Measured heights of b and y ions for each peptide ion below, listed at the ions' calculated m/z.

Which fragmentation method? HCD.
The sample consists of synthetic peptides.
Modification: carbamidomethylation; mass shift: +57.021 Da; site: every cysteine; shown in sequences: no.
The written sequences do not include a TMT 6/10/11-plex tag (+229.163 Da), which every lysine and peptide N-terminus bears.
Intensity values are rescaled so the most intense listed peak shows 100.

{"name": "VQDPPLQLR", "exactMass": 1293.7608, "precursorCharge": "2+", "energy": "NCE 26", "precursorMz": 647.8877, "ms2": [[175.119, 3, "y1"], [329.239, 5, "b1"], [457.297, 3, "b2"], [572.324, 100, "b3"], [669.377, 1, "b4"], [723.451, 95, "y6"], [879.514, 2, "b6"], [966.537, 3, "y8"], [1007.572, 2, "b7"], [1120.656, 1, "b8"]]}

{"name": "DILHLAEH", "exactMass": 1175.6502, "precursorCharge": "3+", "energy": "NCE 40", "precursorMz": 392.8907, "ms2": [[156.077, 85, "y1"], [285.119, 10, "y2"], [303.653, 6, "y5 2+"], [345.197, 100, "b1"], [354.716, 16, "b4 2+"], [356.156, 16, "y3"], [411.258, 2, "b5 2+"], [458.281, 69, "b2"], [469.241, 9, "y4"], [571.365, 55, "b3"], [606.299, 2, "y5"], [708.424, 4, "b4"]]}

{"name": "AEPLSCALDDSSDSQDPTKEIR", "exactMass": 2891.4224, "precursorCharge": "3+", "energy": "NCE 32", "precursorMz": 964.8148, "ms2": [[175.119, 8, "y1"], [288.203, 14, "y2"], [301.207, 7, "b1"], [417.246, 2, "y3"], [430.250, 24, "b2"], [486.806, 100, "y6 2+"], [527.303, 2, "b3"], [544.319, 2, "y7 2+"], [608.348, 2, "y8 2+"], [640.387, 6, "b4"], [651.864, 30, "y9 2+"], [709.378, 3, "y10 2+"], [727.419, 5, "b5"], [752.894, 2, "y11 2+"], [796.410, 21, "y12 2+"], [853.923, 12, "y13 2+"], [887.449, 4, "b6"], [911.437, 4, "y14 2+"], [958.487, 10, "b7"], [967.979, 2, "y15 2+"], [972.604, 17, "y6"], [1003.497, 2, "y16 2+"], [1071.571, 5, "b8"], [1083.513, 2, "y17 2+"], [1087.631, 3, "y7"], [1127.029, 4, "y18 2+"], [1186.598, 9, "b9"], [1215.689, 1, "y8"], [1232.097, 14, "y20 2+"], [1238.599, 1, "b19 2+"], [1296.618, 2, "y21 2+"], [1301.625, 10, "b10"], [1303.121, 7, "b20 2+"], [1359.663, 5, "b21 2+"], [1388.656, 1, "b11"], [1417.748, 2, "y10"], [1504.781, 1, "y11"], [1590.715, 7, "b13"], [1706.839, 1, "y13"], [1920.833, 6, "b16"]]}